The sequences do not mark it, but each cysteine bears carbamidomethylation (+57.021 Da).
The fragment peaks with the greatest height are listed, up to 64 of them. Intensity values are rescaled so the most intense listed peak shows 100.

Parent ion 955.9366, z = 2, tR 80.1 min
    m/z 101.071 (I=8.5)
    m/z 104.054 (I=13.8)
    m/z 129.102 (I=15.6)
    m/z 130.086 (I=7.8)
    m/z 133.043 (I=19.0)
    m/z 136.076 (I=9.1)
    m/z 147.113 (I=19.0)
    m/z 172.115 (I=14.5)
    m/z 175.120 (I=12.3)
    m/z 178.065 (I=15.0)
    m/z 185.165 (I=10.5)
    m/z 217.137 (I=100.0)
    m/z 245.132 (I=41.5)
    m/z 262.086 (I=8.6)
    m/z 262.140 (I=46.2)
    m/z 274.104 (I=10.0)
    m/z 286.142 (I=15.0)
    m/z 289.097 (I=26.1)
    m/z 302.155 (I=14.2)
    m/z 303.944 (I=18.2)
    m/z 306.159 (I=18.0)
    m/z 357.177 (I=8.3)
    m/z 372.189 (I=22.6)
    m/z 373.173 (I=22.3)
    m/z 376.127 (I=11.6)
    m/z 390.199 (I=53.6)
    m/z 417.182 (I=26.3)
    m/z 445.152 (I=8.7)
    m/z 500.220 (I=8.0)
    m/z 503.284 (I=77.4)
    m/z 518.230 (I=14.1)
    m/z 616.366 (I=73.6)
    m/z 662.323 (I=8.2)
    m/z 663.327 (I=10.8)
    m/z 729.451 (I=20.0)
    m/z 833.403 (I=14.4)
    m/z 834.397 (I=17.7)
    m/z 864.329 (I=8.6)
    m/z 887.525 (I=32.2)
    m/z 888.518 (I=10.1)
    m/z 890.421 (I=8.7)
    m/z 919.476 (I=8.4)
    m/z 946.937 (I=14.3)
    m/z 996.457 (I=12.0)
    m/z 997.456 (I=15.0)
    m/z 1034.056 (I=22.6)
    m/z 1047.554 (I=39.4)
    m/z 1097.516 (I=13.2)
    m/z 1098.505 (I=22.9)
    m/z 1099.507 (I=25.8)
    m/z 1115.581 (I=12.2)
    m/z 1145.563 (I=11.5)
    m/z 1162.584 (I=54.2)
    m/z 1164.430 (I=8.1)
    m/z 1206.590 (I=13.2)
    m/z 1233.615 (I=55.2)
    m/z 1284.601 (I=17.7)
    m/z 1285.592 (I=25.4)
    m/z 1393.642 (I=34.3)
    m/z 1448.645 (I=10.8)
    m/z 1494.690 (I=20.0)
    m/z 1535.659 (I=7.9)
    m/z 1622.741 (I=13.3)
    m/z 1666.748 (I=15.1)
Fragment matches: 147.11 y1, 262.14 y2, 390.20 y3, 503.28 y4, 616.37 y5, 729.45 y6, 887.53 y8, 1047.55 y9, 1162.58 y10, 1233.62 y11, 1393.64 y12, 1494.69 y13, 1666.75 y15, 890.42 y16++, 245.13 b2, 302.16 b3, 417.18 b4, 518.23 b5, 864.33 b8, 129.10 y1-H2O, 130.09 y1-NH3, 372.19 y3-H2O, 373.17 y3-NH3, 1145.56 y10-NH3, 500.22 b5-H2O, 217.14 a2, 946.94 prec-H2O++, 262.09 TC internal, 274.10 GDT internal, 286.14 LGD internal, 357.18 LQD internal, 101.07 Imm-Q, 104.05 Imm-M, 133.04 Imm-C(cam)
Interpretation: MLGDTCADCGTILLQDK
Match confidence: 99%
Modified residues: only the fixed ones
Theoretical neutral mass: 1909.8584 Da
Error: +0.1 ppm
Intensity explained: 68%
Bonds covered: 15 of 16
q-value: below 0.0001
Neutral mass: 1909.859 Da
Residues the ladder does not order: G10-T11

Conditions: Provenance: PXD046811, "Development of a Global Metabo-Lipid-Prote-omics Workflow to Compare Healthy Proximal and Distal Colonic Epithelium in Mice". Sample organism: Mus musculus. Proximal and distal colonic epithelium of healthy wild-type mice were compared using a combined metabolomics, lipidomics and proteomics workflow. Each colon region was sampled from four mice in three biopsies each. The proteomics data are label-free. The sample: genotype: wild type; health: healthy. The peptides result from digestion with trypsin. MS2 spectra: HCD, acquired on Q Exactive HF-X.